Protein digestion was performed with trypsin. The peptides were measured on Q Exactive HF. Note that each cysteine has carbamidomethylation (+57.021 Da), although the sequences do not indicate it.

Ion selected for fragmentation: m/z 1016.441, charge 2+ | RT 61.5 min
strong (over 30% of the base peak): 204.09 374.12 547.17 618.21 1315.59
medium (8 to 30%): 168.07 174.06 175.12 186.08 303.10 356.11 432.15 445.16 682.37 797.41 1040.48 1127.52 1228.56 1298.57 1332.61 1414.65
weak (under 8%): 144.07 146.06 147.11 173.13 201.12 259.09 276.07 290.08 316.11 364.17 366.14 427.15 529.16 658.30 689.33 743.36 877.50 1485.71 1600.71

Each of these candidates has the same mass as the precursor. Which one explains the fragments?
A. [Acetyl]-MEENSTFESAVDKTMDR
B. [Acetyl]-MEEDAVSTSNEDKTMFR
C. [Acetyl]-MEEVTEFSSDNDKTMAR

Choice B, [Acetyl]-MEEDAVSTSNEDKTMFR.

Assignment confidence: 0.90
Fragment ions:
146.06: a1
174.06: b1
175.12: y1
259.09: int EE
303.10: b2
316.11: int EDA
356.11: int EED-H2O
374.12: int EED
432.15: b3
445.16: int EEDA
529.16: b4-H2O
547.17: b4
618.21: b5
658.30: y11^2
682.37: y5
743.36: y13^2
797.41: y6
1040.48: y8
1127.52: y9
1228.56: y10
1298.57: y11-NH3
1315.59: y11
1414.65: y12
1485.71: y13
1600.71: y14